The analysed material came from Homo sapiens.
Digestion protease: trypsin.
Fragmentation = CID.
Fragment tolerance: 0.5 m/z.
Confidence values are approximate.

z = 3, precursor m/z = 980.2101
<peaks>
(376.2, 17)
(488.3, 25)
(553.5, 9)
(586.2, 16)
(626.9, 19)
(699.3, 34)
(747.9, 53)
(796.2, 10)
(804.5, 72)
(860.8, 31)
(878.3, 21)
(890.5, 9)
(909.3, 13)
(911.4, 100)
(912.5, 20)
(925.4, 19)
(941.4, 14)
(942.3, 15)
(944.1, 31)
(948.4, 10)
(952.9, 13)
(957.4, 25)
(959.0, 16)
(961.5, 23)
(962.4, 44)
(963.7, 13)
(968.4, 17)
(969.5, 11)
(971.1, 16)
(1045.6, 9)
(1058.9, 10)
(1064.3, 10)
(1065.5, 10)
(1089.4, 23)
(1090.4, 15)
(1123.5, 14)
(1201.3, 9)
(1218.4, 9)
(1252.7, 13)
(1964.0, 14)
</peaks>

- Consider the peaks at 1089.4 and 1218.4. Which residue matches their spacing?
  The distance between the peaks is 129.0, which fits the residue mass of glutamate (E), 129.0.

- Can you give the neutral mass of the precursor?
  2937.608 Da, from (m/z − 1.00728) × 3.

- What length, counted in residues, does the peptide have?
  21 residues.

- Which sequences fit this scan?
  (+229.16)-QEVLPLTLELEILENPPEEM(+15.99)K(+229.16)
Certainty: confident, 99%

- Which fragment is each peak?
  b12++ at 804.5, b11++ at 747.9, b4 at 699.3, b13++ at 860.8, y6-H2O at 957.4, y6++ at 488.3, y7 at 1089.4, y5 at 878.3, b9++ at 626.9, b14++ at 925.4, y1 at 376.2, b3 at 586.2, y7 isotope at 1090.4, b15 at 1964.0, b8 at 1123.5, b6 at 909.3, b9 at 1252.7, b5 at 796.2, y8 at 1218.4

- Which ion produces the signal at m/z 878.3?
  You are looking at y5 at m/z 878.3, which corresponds to the last 5 residues (PEEMK), charge 1+.